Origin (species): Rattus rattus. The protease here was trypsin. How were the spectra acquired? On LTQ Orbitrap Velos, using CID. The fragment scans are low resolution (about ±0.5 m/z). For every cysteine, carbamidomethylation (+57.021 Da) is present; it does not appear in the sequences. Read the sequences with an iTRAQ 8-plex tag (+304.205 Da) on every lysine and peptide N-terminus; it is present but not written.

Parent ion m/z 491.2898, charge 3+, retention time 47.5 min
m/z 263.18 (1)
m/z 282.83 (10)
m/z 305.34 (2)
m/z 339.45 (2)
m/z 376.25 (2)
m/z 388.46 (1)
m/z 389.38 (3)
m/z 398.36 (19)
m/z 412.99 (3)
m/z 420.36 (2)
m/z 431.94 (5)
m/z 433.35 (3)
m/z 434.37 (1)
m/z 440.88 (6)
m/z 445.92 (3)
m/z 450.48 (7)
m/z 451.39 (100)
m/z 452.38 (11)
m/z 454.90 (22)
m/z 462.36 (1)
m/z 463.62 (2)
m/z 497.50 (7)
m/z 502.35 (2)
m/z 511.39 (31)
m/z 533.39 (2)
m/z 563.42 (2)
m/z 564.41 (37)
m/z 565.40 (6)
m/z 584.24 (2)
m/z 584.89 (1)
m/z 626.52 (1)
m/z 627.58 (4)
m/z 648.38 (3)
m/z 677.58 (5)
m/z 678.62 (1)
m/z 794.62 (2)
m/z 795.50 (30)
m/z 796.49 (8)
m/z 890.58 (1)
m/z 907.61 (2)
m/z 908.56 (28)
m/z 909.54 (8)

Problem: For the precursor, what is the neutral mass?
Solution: In daltons, 1470.848, from (m/z − 1.00728) × 3.

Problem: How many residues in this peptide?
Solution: 10 residues long.

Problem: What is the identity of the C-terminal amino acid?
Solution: T (threonine).

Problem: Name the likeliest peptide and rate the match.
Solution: FLLVMLSMLT (95%)

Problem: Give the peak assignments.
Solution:
451.39 → y4
564.41 → y5 +L
794.62 → y7 +VM
907.61 → y8 +L
908.56 → b5
454.90 → b5 2+
511.39 → b6 2+ +L
433.35 → y4-H2O
909.54 → b5 iso1